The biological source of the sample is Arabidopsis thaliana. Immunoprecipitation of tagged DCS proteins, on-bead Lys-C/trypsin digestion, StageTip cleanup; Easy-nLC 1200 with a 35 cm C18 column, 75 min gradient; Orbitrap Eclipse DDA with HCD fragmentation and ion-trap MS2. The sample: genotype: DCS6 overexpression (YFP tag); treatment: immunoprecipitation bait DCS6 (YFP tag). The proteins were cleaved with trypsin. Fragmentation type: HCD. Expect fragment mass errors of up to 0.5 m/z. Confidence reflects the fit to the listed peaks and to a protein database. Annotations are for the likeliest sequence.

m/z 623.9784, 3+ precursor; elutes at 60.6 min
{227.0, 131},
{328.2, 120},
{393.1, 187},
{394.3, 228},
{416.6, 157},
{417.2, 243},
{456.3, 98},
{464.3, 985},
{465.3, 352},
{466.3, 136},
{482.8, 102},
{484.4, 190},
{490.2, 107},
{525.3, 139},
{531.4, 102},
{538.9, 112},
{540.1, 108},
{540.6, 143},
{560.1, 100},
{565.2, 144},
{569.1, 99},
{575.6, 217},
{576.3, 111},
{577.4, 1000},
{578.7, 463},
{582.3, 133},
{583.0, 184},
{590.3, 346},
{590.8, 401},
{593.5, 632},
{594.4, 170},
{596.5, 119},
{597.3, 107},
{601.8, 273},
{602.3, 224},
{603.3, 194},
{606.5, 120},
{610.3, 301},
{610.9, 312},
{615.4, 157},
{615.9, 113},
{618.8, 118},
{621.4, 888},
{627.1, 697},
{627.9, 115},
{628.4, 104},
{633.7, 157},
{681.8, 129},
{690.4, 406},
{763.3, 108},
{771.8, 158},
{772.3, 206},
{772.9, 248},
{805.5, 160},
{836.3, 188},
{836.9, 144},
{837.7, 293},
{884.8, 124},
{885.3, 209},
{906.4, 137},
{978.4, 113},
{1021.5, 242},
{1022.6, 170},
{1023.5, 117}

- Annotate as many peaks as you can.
  * 393.1 = y3
* 464.3 = y4
* 577.4 = y5
* 690.4 = y6
* 805.5 = y7
* 906.4 = y8
* 1021.5 = y9
* 575.6 = y10++
* 772.3 = y13++
* 885.3 = y15++
* 328.2 = b3
* 482.8 = b8++
* 590.8 = b10++
* 602.3 = b5-H2O
* 465.3 = y4 13C
* 1022.6 = y9 13C

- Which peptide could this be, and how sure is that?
  TPEYETKDTDILAAFR
Reliability: 0.99

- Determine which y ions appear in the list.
  y3, y4, y5, y6, y7, y8, y9, y10, y13 and y15.